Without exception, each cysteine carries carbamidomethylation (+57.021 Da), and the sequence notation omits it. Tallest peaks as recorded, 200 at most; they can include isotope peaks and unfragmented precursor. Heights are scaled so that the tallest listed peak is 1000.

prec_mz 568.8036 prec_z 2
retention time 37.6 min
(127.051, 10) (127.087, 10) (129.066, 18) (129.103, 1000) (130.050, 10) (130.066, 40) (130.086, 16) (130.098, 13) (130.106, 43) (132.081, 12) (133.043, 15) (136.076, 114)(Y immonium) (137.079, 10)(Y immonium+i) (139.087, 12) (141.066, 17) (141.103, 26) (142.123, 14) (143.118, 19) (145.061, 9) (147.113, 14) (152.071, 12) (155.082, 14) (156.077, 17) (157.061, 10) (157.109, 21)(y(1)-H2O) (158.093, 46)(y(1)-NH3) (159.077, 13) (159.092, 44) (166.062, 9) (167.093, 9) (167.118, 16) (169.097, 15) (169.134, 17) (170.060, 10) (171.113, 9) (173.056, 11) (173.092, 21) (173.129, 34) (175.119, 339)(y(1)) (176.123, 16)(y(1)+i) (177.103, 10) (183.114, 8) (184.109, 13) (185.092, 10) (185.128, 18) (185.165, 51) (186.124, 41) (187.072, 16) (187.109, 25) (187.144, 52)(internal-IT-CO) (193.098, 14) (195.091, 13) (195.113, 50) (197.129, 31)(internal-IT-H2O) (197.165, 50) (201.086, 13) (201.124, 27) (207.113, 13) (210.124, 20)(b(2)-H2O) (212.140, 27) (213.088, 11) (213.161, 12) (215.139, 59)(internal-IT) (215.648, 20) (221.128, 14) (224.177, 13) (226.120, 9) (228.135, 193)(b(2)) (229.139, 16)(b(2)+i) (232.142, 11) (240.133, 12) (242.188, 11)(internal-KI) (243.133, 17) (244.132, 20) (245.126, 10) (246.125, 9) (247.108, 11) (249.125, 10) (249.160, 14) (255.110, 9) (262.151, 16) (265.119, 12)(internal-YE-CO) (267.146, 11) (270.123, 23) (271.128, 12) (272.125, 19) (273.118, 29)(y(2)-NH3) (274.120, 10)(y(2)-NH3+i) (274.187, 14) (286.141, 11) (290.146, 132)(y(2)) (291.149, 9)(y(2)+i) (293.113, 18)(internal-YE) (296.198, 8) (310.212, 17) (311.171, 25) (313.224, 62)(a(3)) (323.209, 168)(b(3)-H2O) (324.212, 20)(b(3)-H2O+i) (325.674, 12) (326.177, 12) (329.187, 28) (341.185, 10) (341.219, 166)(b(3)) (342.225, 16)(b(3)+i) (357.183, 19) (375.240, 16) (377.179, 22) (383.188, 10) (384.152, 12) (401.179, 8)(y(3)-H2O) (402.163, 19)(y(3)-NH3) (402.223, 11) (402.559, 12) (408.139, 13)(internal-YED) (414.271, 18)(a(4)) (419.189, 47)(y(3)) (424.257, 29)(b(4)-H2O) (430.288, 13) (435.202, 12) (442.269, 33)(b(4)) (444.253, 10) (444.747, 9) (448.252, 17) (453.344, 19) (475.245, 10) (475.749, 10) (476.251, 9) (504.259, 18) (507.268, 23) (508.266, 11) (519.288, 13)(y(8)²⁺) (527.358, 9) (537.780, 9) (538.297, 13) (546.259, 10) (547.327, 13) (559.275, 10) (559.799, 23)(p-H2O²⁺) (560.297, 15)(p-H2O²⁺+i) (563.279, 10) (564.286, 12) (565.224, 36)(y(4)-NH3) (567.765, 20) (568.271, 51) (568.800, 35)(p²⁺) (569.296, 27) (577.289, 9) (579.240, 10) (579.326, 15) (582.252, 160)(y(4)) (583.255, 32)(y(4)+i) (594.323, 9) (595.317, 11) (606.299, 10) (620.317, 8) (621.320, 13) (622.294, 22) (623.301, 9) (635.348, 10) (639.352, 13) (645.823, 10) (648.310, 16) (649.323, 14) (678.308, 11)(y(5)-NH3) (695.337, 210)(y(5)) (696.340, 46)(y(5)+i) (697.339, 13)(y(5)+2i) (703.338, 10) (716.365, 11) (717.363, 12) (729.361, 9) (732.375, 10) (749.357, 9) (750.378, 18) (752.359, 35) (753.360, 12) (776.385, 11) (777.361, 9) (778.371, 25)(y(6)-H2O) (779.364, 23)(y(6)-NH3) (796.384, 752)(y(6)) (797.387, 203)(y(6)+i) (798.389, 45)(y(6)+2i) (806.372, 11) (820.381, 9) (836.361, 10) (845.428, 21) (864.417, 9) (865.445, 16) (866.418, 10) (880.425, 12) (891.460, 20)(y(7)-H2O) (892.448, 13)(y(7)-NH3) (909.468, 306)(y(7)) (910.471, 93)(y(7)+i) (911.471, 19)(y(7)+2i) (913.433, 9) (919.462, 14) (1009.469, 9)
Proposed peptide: [+42.0106]-GKITLYEDR
Estimated confidence: secure, 98%
Competing matches: none
PTMs: acetylation on the N-terminus | Monoisotopic mass: 1135.5873 Da | Precursor error: +4.7 ppm | Explained intensity: 54% | Protein: Gamma-crystallin D (CRYGD, P07320) | Stretches of unproven order: none

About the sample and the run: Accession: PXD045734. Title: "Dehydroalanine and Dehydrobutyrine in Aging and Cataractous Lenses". Species sampled: Homo sapiens. Experimental condition: material: lens fiber cells; extract: urea-insoluble fraction; lens region: outer nucleus. Digested with trypsin. MS instrument: Q Exactive | fragmentation: HCD.